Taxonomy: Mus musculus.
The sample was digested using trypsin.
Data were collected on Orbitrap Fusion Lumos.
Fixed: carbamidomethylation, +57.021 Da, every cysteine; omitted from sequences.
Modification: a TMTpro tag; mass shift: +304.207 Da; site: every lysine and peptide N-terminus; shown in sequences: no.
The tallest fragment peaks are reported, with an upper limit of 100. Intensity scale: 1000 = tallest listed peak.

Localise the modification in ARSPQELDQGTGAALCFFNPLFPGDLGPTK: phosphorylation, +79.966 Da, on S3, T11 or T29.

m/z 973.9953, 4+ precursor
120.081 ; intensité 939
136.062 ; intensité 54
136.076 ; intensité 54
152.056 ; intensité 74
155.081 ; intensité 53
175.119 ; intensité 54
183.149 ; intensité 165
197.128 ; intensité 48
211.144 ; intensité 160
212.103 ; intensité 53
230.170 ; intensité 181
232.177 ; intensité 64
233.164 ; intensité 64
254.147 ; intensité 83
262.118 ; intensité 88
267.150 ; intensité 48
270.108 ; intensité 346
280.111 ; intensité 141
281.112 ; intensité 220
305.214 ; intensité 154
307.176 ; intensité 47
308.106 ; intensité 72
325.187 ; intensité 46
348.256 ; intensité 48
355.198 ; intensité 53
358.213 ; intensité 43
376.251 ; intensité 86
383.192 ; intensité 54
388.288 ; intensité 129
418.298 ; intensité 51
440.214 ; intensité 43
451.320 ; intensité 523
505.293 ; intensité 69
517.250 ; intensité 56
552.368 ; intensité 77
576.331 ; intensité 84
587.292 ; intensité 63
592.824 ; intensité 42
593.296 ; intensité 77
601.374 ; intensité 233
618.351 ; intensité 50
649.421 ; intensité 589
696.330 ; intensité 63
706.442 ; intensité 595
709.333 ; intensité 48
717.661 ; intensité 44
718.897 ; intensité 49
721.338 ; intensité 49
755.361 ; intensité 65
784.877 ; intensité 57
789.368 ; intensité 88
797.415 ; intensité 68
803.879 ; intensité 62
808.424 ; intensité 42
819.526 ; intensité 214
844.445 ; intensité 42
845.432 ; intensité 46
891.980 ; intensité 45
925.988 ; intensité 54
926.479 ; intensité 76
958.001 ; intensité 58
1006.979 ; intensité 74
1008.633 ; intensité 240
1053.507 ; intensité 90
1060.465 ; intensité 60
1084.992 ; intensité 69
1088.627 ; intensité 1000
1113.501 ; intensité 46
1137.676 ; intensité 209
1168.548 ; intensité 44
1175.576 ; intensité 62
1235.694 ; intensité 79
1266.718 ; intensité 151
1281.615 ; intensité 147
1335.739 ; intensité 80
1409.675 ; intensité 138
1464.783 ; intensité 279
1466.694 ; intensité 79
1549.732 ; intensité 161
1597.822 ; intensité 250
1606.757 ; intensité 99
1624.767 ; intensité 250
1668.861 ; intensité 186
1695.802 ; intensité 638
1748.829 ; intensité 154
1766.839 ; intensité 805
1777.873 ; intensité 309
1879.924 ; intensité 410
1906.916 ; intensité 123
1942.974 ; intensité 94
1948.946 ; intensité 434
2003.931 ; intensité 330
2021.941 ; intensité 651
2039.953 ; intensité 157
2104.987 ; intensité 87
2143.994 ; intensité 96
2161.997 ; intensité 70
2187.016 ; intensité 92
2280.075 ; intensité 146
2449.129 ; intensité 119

Localization to S3 is in line with b6 at 1053.507, b8 at 1281.615 and b9 at 1409.675; localization to T11 is not. Supporting ion data: y8 at 1088.627, b13 at 1695.802 and b14 at 1766.839. Fit: S3, not T29. The location is S3: ARS[Phospho]PQELDQGTGAALCFFNPLFPGDLGPTK.

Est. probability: 99%
Assignments:
1088.627: y8
120.081: immonium F
1766.839: b14
2021.941: b16-18
1695.802: b13
706.442: y4
649.421: y3
451.320: y1
1879.924: b15
270.108: PGD internal
1597.822: y27^2
1624.767: b12
601.374: b3-98
819.526: y5
1668.861: b14-98
183.149: PL-28 internal
1549.732: b11-18
211.144: PL internal
2039.953: b16
1748.829: b14-18
305.214: intact tag
1281.615: b8
280.111: CF-28 internal
1409.675: b9
1606.757: b12-18
2187.016: b17
1053.507: b6
262.118: FN internal
376.251: b1
1466.694: b10
1235.694: y9
552.368: y2
308.106: CF internal
696.330: b9-18^2
1175.576: b19-98^2
803.879: b12-18^2
383.192: PGDL internal
212.103: NP internal
155.081: PG internal
618.351: y9^2
348.256: a1
325.187: NPL internal
440.214: PGDLG internal
358.213: PLF internal